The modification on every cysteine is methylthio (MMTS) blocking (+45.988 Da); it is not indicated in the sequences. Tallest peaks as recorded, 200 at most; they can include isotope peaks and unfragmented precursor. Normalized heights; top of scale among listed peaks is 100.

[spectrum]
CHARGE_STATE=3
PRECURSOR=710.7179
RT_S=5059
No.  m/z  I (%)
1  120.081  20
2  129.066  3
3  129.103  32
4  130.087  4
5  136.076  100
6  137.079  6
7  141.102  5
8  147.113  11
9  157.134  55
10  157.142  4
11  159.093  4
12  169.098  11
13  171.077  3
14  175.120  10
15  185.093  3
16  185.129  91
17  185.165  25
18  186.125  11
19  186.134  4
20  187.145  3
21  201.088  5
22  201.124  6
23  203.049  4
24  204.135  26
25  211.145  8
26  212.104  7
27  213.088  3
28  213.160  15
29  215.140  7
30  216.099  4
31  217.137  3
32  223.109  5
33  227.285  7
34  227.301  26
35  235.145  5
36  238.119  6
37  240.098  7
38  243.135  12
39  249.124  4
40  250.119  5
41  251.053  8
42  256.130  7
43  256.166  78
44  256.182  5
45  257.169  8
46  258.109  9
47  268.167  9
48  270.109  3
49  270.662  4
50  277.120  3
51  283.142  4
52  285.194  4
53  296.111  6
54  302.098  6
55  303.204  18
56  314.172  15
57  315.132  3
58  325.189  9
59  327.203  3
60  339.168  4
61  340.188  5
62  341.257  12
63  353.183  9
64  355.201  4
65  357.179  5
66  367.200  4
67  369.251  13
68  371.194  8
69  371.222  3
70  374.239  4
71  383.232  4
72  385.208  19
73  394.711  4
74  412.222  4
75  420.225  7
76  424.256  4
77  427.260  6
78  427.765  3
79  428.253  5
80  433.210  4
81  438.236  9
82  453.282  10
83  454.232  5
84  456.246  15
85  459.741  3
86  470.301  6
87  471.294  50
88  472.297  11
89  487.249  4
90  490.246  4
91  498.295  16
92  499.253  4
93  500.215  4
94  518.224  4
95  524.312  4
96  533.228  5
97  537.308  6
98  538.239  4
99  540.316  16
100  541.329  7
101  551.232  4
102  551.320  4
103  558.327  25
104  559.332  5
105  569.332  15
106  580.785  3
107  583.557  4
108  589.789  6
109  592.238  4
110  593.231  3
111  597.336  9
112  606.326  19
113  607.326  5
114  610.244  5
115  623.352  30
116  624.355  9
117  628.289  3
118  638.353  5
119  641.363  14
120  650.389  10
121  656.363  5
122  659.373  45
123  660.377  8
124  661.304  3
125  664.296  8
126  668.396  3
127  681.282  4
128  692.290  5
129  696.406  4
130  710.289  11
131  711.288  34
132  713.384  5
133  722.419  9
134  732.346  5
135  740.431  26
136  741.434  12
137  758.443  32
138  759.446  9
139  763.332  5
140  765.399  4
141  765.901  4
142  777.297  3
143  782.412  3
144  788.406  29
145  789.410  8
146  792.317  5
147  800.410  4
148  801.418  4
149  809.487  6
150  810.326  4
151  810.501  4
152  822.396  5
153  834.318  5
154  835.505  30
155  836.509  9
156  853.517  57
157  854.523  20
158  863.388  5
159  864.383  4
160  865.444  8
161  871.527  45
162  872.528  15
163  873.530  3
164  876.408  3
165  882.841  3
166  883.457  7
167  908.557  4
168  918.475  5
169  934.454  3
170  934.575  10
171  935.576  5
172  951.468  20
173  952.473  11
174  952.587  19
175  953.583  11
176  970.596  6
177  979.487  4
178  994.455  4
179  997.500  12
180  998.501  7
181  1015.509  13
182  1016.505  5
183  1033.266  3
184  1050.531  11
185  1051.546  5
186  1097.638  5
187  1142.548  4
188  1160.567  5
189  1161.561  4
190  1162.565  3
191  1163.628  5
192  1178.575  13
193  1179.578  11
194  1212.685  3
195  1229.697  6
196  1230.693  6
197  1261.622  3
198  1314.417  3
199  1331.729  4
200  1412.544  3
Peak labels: -
First choice: unassigned

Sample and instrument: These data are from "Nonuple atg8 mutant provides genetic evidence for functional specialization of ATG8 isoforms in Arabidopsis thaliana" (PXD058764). Species of origin: Arabidopsis thaliana. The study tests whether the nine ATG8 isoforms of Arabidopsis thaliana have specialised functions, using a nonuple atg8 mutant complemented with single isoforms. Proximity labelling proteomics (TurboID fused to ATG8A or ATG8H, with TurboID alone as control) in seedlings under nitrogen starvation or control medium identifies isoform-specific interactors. Seedlings in ½ MS or nitrogen-free ½ MS overnight, 50 µM biotin 1 h; streptavidin pull-down, on-bead trypsin digestion; nanoLC C18 120 min gradient, Orbitrap Exploris 480 DDA with FAIMS (CV −45/−60/−75 V). Sample details: strain: Col-0; material: seedlings, 7-day-old; extract: streptavidin pull-down of biotinylated proteins, on-bead trypsin digest. Proteins were digested with trypsin. Spectra were acquired by HCD fragmentation; the instrument was Orbitrap Exploris 480.